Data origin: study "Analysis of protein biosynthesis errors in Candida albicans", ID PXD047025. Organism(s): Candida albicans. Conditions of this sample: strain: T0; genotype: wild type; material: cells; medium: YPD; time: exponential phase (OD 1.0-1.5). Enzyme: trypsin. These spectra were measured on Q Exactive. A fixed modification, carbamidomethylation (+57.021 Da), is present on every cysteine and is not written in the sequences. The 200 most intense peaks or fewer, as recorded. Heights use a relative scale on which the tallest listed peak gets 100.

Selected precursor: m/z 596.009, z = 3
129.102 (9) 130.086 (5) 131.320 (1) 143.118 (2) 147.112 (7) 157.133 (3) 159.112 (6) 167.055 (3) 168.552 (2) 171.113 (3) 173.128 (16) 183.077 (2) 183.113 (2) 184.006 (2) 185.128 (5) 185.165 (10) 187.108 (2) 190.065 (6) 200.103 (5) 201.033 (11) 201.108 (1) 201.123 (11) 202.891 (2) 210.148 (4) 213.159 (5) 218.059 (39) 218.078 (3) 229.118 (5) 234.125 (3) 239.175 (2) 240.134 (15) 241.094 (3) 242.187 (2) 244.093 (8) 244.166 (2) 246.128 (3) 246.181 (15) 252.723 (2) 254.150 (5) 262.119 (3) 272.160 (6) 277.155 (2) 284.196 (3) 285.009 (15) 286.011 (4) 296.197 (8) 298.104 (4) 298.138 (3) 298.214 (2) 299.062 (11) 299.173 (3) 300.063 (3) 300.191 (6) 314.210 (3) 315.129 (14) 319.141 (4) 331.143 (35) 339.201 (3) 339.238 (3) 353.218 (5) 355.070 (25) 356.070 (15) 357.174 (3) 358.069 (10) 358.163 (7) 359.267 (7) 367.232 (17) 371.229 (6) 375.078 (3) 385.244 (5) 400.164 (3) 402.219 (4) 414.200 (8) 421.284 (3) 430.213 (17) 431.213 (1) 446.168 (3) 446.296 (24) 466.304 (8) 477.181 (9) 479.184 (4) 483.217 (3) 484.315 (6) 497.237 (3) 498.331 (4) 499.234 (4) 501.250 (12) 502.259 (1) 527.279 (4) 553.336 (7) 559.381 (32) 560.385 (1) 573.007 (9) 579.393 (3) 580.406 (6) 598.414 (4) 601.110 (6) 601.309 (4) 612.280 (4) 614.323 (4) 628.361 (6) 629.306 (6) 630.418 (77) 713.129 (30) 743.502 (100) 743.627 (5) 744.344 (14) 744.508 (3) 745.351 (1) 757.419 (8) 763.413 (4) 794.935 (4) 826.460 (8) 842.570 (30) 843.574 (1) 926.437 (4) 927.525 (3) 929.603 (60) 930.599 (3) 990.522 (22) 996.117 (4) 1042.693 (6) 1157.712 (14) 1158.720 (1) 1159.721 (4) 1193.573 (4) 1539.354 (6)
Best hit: GCIVAQDLSVLALSIVK (confidence 99%)
Modified residues: only the fixed ones
Molecular formula: C79H140N20O24S
Monoisotopic mass: 1785.0070 Da
Matched intensity: 61%
Bonds covered: 15 of 16
Organism: Candida albicans
Peak annotations: y1 147.112, y2 246.181, y3 359.267, y4 446.296, y5 559.381, y6 630.418, y7 743.502, y8 842.570, y9 929.603, y10 1042.693, y11 1157.712, b2 218.059, b3 331.143, b4 430.213, b5 501.250, b6 629.306, y1-H2O 129.102, y1-NH3 130.086, b6-NH3 612.280, b9-H2O 926.437, a2 190.065, a4 402.219, a6 601.309, internal VA-CO 143.118, internal LA-CO 157.133, internal SV-CO 159.112, internal VA 171.113, internal LS-CO 173.128, internal LS-H2O 183.113, internal LA 185.128, internal IV-CO 185.165, internal SV 187.108, internal AQ 200.103, internal LS 201.123, internal IV 213.159, internal DL 229.118, internal QD 244.093, internal ALS-H2O 254.150, internal ALS 272.160, internal IVA 284.196, internal LAL 298.214, internal VAQ 299.173, internal LSV 300.191, internal AQD 315.129, internal QDL 357.174, internal SVLA 371.229, internal LALS 385.244, internal VAQD 414.200, internal AQ 13C 201.108, b4 13C 431.213, y5 13C 560.385, y7 13C 744.508, y8 13C 843.574, y9 13C 930.599, y11 13C 1158.720